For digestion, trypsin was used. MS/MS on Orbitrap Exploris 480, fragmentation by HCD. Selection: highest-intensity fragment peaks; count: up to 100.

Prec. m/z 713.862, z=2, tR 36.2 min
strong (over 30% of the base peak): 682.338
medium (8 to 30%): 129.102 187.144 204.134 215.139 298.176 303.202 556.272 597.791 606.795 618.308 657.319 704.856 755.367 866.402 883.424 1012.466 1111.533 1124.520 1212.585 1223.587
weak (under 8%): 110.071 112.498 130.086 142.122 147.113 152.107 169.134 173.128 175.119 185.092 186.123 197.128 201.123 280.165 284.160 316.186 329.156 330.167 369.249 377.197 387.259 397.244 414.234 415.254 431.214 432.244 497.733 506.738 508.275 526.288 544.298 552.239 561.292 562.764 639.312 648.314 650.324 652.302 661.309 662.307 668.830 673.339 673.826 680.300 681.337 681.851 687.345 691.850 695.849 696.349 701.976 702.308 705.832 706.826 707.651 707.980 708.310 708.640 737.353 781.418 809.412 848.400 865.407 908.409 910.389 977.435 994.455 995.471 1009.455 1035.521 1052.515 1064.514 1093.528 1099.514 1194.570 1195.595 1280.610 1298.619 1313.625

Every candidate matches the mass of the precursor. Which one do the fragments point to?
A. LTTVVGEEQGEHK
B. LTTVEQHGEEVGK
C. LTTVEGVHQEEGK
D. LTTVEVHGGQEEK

LTTVEQHGEEVGK, choice B. The b and y ion matches total 13 for A, 26 for B, 17 for C and 15 for D.

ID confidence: secure
Peaks accounted for:
110.071,immonium H
129.102,y1-H2O
130.086,y1-NH3
147.113,y1
173.128,int(TV-CO)
186.123,y2-H2O
187.144,a2
197.128,b2-H2O
201.123,int(TV)
204.134,y2
215.139,b2
298.176,b3-H2O
303.202,y3
316.186,b3
330.167,int(TVE)
387.259,a4
397.244,b4-H2O
414.234,y4-H2O
415.254,b4
431.214,int(TTVE)
432.244,y4
497.733,y9-H2O^2
506.738,y9^2
526.288,b5-H2O
544.298,b5
556.272,y10^2
561.292,y5
562.764,b10^2
597.791,y11-H2O^2
606.795,y11^2
618.308,y6
648.314,y12-H2O^2
657.319,y12^2
704.856,precursor-H2O^2
737.353,y7-H2O
755.367,y7
781.418,a7
809.412,b7
865.407,y8-H2O
866.402,y8-NH3
883.424,y8
994.455,y9-H2O
995.471,b9
1012.466,y9
1093.528,y10-H2O
1111.533,y10
1124.520,b10
1194.570,y11-H2O
1195.595,a11
1212.585,y11
1223.587,b11
1280.610,b12
1313.625,y12